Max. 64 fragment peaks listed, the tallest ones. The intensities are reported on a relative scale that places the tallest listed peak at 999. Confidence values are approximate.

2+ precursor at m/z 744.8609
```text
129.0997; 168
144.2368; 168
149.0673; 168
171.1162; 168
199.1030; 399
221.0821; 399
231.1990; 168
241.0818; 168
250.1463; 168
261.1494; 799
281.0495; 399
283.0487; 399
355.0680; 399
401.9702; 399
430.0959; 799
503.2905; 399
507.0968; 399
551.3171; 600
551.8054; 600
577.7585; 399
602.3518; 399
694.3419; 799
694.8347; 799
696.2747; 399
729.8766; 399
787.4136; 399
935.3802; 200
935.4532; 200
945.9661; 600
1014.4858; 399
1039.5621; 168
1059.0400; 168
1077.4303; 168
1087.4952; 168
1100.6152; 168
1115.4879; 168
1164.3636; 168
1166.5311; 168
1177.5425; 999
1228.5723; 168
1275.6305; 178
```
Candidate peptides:
1. TPLYDC[+57.0215]HVELGGK [confident]
Molecular formula: C65H101N17O21S | Calculated monoisotopic mass: 1487.7079 Da | Precursor mass error: -0.4 ppm | Explained intensity: 25% | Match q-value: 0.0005 | Neutral mass: 1487.707 Da
Fragment assignments:
```text
129.0997; 168 [?]
144.2368; 168 [?]
149.0673; 168 [?]
171.1162; 168 [a2]
199.1030; 399 [?]
221.0821; 399 [?]
231.1990; 168 [?]
241.0818; 168 [?]
250.1463; 168 [?]
261.1494; 799 [?]
281.0495; 399 [?]
283.0487; 399 [?]
355.0680; 399 [?]
401.9702; 399 [?]
430.0959; 799 [?]
503.2905; 399 [y5]
507.0968; 399 [?]
551.3171; 600 [?]
551.8054; 600 [?]
577.7585; 399 [?]
602.3518; 399 [y6]
694.3419; 799 [y12^2]
694.8347; 799 [?]
696.2747; 399 [?]
729.8766; 399 [?]
787.4136; 399 [?]
935.3802; 200 [?]
935.4532; 200 [?]
945.9661; 600 [?]
1014.4858; 399 [y9]
1039.5621; 168 [?]
1059.0400; 168 [?]
1077.4303; 168 [?]
1087.4952; 168 [a9]
1100.6152; 168 [?]
1115.4879; 168 [b9]
1164.3636; 168 [?]
1166.5311; 168 [?]
1177.5425; 999 [y10]
1228.5723; 168 [b10]
1275.6305; 178 [?]
```

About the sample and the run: Recorded for this sample: organism: Schwanniomyces etchellsii; strain: CECT 11406; material: yeast cells. The peptides result from digestion with trypsin. The data come from TripleTOF 6600+.